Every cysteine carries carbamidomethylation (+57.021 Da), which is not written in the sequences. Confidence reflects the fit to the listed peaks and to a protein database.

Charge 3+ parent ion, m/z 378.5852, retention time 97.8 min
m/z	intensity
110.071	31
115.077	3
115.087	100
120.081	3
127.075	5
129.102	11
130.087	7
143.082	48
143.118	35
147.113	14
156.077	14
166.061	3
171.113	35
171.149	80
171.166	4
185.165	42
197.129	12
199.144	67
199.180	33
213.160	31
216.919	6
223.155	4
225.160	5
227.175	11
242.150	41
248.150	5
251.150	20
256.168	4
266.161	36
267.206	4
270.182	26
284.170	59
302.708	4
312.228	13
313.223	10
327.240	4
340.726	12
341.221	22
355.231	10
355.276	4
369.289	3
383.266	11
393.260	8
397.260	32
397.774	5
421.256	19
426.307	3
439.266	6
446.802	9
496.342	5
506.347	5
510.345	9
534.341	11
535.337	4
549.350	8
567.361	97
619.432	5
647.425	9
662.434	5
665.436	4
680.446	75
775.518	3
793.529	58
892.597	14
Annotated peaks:
147.113: y1 +K
284.170: y2 +H
397.260: y3 +L
510.345: y4 +L
567.361: y5 +G
680.446: y6 +I
340.726: y6^2
793.529: y7 +L
892.597: y8 +V
446.802: y8^2
496.342: y9^2 +V
143.082: b2 +AA
242.150: b3 +V
341.221: b4 +V
129.102: y1-18
130.087: y1-17
266.161: y2-18
115.087: a2
313.223: a4
143.118: int(AV-28)
171.113: int(AV)
171.149: int(VV-28)
185.165: int(VL-28)
199.144: int(VV)
199.180: int(LI-28)
213.160: int(VL)
223.155: int(LH-28)
227.175: int(LI)
251.150: int(LH)
270.182: int(AVV)
312.228: int(VVL)
383.266: int(AVVL)
421.256: int(GLLH)
110.071: imm(H)
Top candidate: AAVVLIGLLHK
Estimated probability: 99%
Chemical formula: C54H96N14O12
Theoretical neutral mass: 1132.7332 Da
Precursor mass error: +0.5 ppm
Backbone bonds with an ion: 9 of 10
Protein: RAP1 GTPase activating protein 2 (Rap1gap2, A0A140LI95)
Protein positions: 17-27
Organism: Mus musculus
Precursor neutral mass: 1132.734 Da
Residues the ladder does not order: none

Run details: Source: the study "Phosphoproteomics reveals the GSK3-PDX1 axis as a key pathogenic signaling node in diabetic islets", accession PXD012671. Species in the dataset: Homo sapiens and Mus musculus. Conditions of this sample: material: pancreatic islets. Digestion enzyme: trypsin. Peptides were fragmented with HCD and the spectra were recorded on Q Exactive.